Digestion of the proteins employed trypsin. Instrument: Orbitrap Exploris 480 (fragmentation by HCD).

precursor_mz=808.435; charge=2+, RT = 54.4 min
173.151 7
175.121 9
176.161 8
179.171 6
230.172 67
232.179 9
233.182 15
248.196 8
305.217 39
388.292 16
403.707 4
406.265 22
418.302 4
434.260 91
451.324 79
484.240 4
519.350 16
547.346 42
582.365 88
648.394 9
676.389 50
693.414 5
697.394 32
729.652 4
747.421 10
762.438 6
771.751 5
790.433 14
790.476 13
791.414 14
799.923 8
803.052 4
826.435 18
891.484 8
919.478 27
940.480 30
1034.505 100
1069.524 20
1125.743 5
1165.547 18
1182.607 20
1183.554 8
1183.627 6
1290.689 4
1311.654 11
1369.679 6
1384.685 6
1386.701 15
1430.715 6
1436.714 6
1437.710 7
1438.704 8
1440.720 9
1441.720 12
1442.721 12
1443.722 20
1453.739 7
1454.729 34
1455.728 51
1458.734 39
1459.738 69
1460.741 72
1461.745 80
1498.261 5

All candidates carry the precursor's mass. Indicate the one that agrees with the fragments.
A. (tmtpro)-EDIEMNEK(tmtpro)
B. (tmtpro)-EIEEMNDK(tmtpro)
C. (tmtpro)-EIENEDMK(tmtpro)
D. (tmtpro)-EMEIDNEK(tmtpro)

(tmtpro)-EIENEDMK(tmtpro), labeled C. Matched ions (b and y): 5 for A, 8 for B, 14 for C and 4 for D.

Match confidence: 99%
Matched peaks:
- b6, 1034.505
- b1, 434.260
- y2, 582.365
- y1, 451.324
- b3, 676.389
- b2, 547.346
- tag ion, 305.217
- y3, 697.394
- y5, 940.480
- b5, 919.478
- a1, 406.265
- y6, 1069.524
- y7, 1182.607
- b7, 1165.547
- y4, 826.435
- a2, 519.350
- b4, 790.433
- a3, 648.394
- a5, 891.484
- parent-NH3++, 799.923
- a4, 762.438